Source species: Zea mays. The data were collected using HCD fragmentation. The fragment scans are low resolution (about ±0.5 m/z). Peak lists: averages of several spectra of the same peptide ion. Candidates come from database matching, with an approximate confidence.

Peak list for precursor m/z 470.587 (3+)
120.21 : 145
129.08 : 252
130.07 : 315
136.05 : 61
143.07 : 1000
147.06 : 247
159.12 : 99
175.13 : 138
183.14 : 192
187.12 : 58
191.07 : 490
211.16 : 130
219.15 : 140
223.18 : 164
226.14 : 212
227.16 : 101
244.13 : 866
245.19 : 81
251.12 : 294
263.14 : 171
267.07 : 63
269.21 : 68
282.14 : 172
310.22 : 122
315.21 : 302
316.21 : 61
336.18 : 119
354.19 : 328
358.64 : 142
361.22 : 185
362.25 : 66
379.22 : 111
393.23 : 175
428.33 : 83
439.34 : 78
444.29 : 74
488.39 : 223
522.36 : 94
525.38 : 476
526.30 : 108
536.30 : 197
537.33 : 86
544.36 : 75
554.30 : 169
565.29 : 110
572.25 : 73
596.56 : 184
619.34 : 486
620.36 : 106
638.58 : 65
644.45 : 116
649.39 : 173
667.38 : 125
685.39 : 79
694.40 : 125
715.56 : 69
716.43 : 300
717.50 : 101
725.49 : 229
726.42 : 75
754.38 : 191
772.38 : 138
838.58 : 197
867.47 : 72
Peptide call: SMSEHLSIPIAPK (prob. 99%)
Mods: none
Formula: C62H104N16O19S
Matched intensity: 47%
Peak annotations: y1-H2O+ (129.08), y1-NH3+ (130.07), y1+ (147.06), a2+ (191.07), b2+ (219.15), y2-H2O+ (226.14), y2+ (244.13), y5++ (263.14), y3+ (315.21), y7-H2O++ (354.19), y4+ (428.33), y9++ (488.39), y5+ (525.38), y5+ isotope (526.30), b5+ (572.25), y11++ (596.56), y6+ (638.58), b6+ (685.39), y7+ (725.49), y7+ isotope (726.42), b7-H2O+ (754.38), b7+ (772.38), y8+ (838.58), b8-H2O+ (867.47)